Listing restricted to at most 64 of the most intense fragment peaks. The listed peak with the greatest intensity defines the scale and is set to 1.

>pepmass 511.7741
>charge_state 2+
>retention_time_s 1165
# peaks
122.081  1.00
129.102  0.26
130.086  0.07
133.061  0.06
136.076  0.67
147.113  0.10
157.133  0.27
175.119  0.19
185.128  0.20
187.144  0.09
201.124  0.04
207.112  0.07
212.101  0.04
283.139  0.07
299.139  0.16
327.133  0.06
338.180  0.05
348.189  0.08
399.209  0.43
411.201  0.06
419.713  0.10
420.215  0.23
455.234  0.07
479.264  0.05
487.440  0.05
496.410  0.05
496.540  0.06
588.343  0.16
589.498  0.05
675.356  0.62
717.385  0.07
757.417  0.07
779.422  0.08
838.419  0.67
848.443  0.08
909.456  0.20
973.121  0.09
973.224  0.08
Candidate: LAYYIHSR (very strong)
Modified residues: none; Chemical formula: C48H71N13O12; Monoisotopic mass: 1021.5345 Da; Bond coverage: 5 of 7; Taxon: Spironucleus salmonicida; Measured neutral mass: 1021.534 Da; Residues whose order the peaks leave open: Y4-I5, H6-S7
What each peak is: 136.076 -> Y immonium, 157.133 -> a2, 175.119 -> y1, 185.128 -> b2, 299.139 -> int(YY-CO), 327.133 -> int(YY), 338.180 -> y5(2+), 348.189 -> b3, 399.209 -> y3, 411.201 -> y6-NH3(2+), 419.713 -> y6(2+), 455.234 -> y7(2+), 675.356 -> y5, 838.419 -> y6, 909.456 -> y7

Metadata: In terms of species, the sample is from Spironucleus salmonicida. Native anti-HA co-immunoprecipitation from wild-type and HA-CHC transgenic S. salmonicida trophozoites without cross-linking; SDS-PAGE, Instant blue staining, in-gel trypsin digestion; label-free LC-MS/MS on Orbitrap Fusion Lumos; Scaffold spectral-count filtering. The peptides come from proteins digested with trypsin. MS instrument: Orbitrap Fusion Lumos.